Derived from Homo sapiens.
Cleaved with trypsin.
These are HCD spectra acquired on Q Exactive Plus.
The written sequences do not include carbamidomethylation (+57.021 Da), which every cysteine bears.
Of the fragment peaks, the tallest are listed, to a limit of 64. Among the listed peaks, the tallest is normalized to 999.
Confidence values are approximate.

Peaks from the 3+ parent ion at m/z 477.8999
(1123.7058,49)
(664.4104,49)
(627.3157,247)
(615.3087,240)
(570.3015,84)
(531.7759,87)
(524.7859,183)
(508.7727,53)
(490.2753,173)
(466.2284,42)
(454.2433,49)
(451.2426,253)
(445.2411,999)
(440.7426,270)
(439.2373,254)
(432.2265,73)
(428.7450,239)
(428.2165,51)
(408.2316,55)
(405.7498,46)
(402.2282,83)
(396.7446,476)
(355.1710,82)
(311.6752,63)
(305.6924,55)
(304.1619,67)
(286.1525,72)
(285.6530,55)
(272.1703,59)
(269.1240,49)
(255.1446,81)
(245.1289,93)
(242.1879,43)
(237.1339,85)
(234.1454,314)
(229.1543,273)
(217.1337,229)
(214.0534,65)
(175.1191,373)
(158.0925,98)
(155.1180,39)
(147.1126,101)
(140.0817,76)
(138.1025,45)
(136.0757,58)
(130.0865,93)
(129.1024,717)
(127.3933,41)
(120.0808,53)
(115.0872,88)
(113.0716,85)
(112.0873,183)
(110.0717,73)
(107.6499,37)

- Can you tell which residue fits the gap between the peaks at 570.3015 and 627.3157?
  A gap of 57.0142 fits glycine (G), residue mass 57.0215.

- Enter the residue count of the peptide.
  Number of residues: 12.

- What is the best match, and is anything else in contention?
  ERS(+79.97)VPRGPSNPR
Match confidence: 99%

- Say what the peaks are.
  {"445.2411": "parent-H3PO4(3+)", "175.1191": "y1", "440.7426": "y8(2+)", "627.3157": "y6", "112.0873": "imm R-NH3", "524.7859": "y10-H3PO4(2+)", "490.2753": "y9(2+)", "158.0925": "y1-NH3", "531.7759": "b10-H3PO4(2+)", "570.3015": "y5", "355.1710": "b3-H3PO4", "255.1446": "y2-NH3", "432.2265": "y8-NH3(2+)", "286.1525": "b2", "272.1703": "y2", "285.6530": "y5(2+)", "269.1240": "b2-NH3", "454.2433": "b4-H3PO4"}

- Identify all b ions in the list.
  b2.

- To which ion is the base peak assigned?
  m/z 445.2411 corresponds to parent-H3PO4(3+), i.e. the whole peptide after loss of phosphoric acid.